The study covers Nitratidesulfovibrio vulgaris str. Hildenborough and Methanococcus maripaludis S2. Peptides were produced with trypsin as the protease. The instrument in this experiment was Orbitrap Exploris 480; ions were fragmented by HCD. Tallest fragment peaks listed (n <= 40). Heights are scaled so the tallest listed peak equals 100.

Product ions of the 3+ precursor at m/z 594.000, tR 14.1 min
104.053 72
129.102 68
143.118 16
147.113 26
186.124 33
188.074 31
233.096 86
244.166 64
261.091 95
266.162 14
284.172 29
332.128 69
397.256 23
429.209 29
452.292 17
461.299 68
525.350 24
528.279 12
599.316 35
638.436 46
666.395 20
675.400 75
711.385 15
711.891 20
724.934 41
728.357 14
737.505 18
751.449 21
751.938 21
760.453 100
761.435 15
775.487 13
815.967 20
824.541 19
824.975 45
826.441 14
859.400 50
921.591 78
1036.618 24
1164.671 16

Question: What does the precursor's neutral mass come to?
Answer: The neutral mass is 1778.978 Da, from (m/z − 1.00728) × 3.

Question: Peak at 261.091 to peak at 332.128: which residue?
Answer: gap=71.037; residue=alanine (A); residue mass=71.037

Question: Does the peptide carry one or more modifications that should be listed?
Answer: No modifications to list.

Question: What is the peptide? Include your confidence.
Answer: {"MEAVGKQDPSVIKLHK": "99%"}

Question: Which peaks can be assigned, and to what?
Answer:
ion	m/z
y1	147.113
y2	284.172
y3	397.256
y4	525.350
y5	638.436
y6	737.505
y7	824.541
y8	921.591
y8^2+	461.299
y9	1036.618
y10	1164.671
y12^2+	675.400
y13^2+	724.934
y14^2+	760.453
y15^2+	824.975
b2	261.091
b3	332.128
b8	859.400
y1-H2O	129.102
y2-H2O	266.162
y8-H2O^2+	452.292
y12-H2O^2+	666.395
y14-H2O^2+	751.449
y14-NH3^2+	751.938
y15-H2O^2+	815.967
a2	233.096
int GK	186.124
int GKQD	429.209
immonium M	104.053

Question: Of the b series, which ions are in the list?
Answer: b2, b3 and b8.